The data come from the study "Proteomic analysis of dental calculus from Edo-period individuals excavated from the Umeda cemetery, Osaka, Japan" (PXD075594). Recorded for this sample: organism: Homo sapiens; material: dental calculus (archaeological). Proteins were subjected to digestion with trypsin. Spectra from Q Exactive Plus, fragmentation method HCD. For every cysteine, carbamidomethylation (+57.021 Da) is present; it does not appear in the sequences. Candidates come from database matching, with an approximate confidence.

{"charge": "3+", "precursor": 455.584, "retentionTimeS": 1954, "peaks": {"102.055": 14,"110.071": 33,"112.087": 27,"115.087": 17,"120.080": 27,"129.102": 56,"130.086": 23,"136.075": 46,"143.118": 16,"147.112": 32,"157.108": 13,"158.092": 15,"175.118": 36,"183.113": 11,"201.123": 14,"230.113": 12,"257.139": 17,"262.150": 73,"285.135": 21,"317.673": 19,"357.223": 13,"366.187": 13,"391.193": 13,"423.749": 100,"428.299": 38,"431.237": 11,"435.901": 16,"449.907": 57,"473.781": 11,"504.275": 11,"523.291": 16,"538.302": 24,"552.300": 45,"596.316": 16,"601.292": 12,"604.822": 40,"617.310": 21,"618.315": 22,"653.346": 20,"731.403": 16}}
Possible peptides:
  RYTGRLNLESR | almost certain
PTMs: none | Calculated mass: 1363.7320 Da | Intensity explained: 49% | Backbone bonds with an ion: 8 of 10 | Measured neutral mass: 1363.730 Da | Stretches of unproven order: T3-R5
Fragment annotation: {"imm(E)": 102.055, "imm(R-NH3)": 112.087, "imm(Y)": 136.075, "y1-H2O": 157.108, "y1-NH3": 158.092, "y1": 175.118, "y2": 262.150, "b5++": 317.673, "y3": 391.193, "b7++": 431.237, "precursor-NH3+++": 449.907, "y4": 504.275, "y9++": 523.291, "b9++": 552.300, "y5-NH3": 601.292, "y10++": 604.822, "b5-NH3": 617.310, "y5": 618.315, "y6": 731.403}